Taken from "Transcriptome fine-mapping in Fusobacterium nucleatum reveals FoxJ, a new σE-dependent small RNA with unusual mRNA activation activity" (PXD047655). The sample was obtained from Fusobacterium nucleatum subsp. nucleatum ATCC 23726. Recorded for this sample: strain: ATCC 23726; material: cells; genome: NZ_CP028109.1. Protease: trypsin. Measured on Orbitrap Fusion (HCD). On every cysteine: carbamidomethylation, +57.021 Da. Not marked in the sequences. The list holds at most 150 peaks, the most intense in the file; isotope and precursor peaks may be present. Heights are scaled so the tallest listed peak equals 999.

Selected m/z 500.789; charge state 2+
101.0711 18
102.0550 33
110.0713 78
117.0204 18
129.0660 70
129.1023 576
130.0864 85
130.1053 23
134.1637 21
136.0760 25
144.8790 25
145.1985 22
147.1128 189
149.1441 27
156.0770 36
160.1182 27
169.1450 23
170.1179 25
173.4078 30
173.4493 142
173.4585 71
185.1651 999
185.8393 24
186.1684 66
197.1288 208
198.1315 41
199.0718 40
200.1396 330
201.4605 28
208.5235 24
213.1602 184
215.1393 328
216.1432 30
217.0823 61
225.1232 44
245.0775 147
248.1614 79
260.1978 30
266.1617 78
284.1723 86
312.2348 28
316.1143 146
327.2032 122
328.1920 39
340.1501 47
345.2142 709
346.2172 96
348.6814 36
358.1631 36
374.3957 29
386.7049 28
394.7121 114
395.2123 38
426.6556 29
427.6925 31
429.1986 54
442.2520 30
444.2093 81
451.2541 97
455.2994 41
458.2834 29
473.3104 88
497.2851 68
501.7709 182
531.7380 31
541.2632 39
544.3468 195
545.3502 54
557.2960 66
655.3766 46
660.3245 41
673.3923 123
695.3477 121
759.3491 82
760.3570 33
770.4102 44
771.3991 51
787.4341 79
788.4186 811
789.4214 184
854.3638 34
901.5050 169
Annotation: 147.11 y1 +K, 248.16 y2 +T, 345.21 y3 +P, 473.31 y4 +K, 544.35 y5 +A, 673.39 y6 +E, 788.42 y7 +N(deam), 394.71 y7^2, 901.51 y8 +L, 451.25 y8^2, 213.16 b2 +VL, 129.10 y1-H2O, 130.09 y1-NH3, 327.20 y3-H2O, 455.30 y4-H2O, 655.38 y6-H2O, 770.41 y7-H2O, 442.25 y8-H2O^2, 185.17 a2, 200.14 internal AK, 217.08 internal N(deam)E-CO, 245.08 internal N(deam)E, 316.11 internal N(deam)EA, 340.15 internal LN(deam)E-H2O, 358.16 internal LN(deam)E, 429.20 internal LN(deam)EA, 444.21 internal N(deam)EAK, 102.06 Imm-E, 130.11 y1-H2O iso1, 186.17 a2 iso1, 346.22 y3 iso1, 395.21 y7^2 iso1, 545.35 y5 iso1, 789.42 y7 iso1
Top hit: VLN(deam)EAKPTK
Confidence in the match: almost certain
Theoretical neutral mass: 999.5601 Da
Intensity explained: 69%
Backbone bonds with an ion: 8 of 8
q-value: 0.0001
Measured neutral mass: 999.563 Da